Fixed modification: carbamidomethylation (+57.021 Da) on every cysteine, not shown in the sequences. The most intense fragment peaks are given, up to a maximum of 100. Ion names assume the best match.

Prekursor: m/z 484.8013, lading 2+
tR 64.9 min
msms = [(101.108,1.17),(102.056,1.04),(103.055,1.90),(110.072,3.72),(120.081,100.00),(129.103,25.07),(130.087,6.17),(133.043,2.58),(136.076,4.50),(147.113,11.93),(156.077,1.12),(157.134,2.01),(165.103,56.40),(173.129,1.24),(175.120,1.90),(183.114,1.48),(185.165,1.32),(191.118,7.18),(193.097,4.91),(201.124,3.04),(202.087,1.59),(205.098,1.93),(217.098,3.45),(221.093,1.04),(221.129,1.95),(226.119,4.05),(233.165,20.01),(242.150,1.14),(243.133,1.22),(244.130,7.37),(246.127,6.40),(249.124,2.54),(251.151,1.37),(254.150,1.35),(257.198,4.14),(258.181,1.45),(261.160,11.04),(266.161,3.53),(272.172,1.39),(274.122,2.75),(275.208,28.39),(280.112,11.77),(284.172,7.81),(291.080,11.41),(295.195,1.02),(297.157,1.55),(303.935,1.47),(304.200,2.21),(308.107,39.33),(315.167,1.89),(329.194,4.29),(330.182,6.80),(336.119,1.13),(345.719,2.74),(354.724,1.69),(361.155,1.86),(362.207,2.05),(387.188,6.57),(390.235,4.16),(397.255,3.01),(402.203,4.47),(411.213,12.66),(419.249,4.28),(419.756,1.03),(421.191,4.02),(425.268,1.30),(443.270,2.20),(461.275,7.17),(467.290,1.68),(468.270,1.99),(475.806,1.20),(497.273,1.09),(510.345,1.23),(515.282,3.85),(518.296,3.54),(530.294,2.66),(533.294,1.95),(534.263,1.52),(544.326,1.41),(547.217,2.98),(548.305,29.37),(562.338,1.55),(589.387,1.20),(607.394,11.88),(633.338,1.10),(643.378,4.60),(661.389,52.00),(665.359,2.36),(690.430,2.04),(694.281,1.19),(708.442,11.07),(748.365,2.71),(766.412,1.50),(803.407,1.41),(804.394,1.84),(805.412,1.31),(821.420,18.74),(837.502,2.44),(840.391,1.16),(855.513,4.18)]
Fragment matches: 147.11 = y(1)+ +K, 284.17 = y(2)+ +H, 397.26 = y(3)+ +L, 510.35 = y(4)+ +L, 607.39 = y(5)+ +P, 304.20 = y(5)++, 708.44 = y(6)+ +T, 354.72 = y(6)++, 855.51 = y(7)+ +F, 261.16 = b(2)+ +IF, 362.21 = b(3)+ +T, 129.10 = y(1)-H2O+, 130.09 = y(1)-NH3+, 266.16 = y(2)-H2O+, 690.43 = y(6)-H2O+, 345.72 = y(6)-H2O++, 837.50 = y(7)-H2O+, 233.17 = a(2)+, 101.11 = Imm-K, 110.07 = Imm-H, 120.08 = Imm-F
Likeliest peptide: IFTPLLHK [0.99]
PTMs: none
Calculated mass: 967.5855 Da
Precursor mass error: +2.6 ppm
Matched intensity: 35%
Precursor neutral mass: 967.588 Da
Order taken from the database: none

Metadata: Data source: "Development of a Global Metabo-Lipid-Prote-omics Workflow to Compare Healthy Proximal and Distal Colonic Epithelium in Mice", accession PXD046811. The sample was sourced from Mus musculus. Sample details: genotype: wild type; health: healthy. Enzyme used for proteolysis: trypsin. Run on Q Exactive HF-X, fragmented with HCD.